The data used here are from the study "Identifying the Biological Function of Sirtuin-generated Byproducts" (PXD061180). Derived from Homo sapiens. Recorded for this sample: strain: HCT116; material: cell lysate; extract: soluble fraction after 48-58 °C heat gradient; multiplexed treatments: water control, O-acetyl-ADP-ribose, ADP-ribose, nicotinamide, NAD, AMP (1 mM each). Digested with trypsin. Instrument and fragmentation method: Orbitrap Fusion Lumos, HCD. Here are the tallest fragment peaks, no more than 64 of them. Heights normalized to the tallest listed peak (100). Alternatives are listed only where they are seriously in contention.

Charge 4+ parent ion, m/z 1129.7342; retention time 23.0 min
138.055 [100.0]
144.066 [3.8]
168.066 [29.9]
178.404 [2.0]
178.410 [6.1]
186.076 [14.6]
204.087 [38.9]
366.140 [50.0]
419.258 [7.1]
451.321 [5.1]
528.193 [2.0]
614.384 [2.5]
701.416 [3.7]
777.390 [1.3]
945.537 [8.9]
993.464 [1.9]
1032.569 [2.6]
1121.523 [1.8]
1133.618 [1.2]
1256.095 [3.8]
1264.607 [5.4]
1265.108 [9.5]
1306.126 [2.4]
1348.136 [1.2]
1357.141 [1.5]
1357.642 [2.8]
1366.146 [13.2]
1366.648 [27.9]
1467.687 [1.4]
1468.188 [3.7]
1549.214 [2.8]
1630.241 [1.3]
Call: (tmtpro)-NPC(cam)TSEQN(HexNAc5Hex6)C(cam)TSPFSYK(tmtpro)
Probability: 0.90
Modifications: a TMTpro tag on the N-terminus, carbamidomethylation on C3, an N-glycan of composition HexNAc5Hex6 on N8, carbamidomethylation on C9 and a TMTpro tag on K16; Elemental formula: C171[13C]14H293N29[15N]4O91S2; Mass error: -0.7 ppm; Intensity explained: 93%; Backbone bonds with an ion: 10 of 15; Source protein: Integrin beta-1 (ITGB1, P05556); Observed mass: 4514.908 Da
Assigned peaks: y1 451.321 | y2 614.384 | y3 701.416 | y5 945.537 | y6 1032.569 | y7 1133.618 | b1 419.258 | b4 777.390 | b6 993.464 | b7 1121.523 | oxonium HexNAc fragment 138.055 | oxonium HexNAc fragment 144.066 | oxonium HexNAc-2H2O 168.066 | oxonium HexNAc-H2O 186.076 | oxonium HexNAc 204.087 | oxonium HexHexNAc 366.140 | oxonium Hex2HexNAc 528.193 | Y0(2+) 1264.607 | Y1(2+) 1366.146 | Y2(2+) 1467.687 | Y0(2+) M+1 1265.108 | Y1(2+) M+1 1366.648 | Y2(2+) M+1 1468.188